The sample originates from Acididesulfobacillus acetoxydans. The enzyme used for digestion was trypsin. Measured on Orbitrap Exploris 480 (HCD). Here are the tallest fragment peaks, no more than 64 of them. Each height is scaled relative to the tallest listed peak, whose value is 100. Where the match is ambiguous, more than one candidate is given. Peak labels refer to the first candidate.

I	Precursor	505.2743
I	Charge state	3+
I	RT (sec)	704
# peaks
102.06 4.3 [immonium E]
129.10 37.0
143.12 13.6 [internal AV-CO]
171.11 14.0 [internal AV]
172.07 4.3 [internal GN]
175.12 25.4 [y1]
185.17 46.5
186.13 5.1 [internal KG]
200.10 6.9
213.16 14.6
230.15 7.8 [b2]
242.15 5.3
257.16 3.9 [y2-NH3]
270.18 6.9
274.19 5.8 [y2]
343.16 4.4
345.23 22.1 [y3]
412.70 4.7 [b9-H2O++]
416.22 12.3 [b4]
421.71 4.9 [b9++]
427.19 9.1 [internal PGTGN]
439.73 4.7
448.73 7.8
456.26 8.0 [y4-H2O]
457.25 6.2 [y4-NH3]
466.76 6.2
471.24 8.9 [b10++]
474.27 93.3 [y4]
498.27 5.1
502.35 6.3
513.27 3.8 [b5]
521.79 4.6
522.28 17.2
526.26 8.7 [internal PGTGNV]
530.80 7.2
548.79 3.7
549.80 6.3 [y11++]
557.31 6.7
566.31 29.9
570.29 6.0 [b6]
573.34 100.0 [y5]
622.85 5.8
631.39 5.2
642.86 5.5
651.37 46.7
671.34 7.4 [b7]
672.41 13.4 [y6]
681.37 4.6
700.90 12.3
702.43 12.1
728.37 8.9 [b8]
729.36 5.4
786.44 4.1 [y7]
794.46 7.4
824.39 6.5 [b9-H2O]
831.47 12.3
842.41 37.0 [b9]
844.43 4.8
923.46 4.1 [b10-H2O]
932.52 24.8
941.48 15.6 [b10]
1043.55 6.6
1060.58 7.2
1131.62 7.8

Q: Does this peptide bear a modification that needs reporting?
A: No modification to report.

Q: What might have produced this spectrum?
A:
#1 TKGEPGTGNVVEAVR - confident

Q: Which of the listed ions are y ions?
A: y1, y2, y3, y4, y5, y6, y7 and y11.

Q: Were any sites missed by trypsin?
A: Yes; the enzyme missed 1, after K2.

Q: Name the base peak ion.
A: m/z 573.34 is y5: the last 5 residues (VEAVR), charge 1+.

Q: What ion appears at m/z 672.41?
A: The ion at m/z 672.41 is y6, corresponding to the last 6 residues (VVEAVR), charge 1+.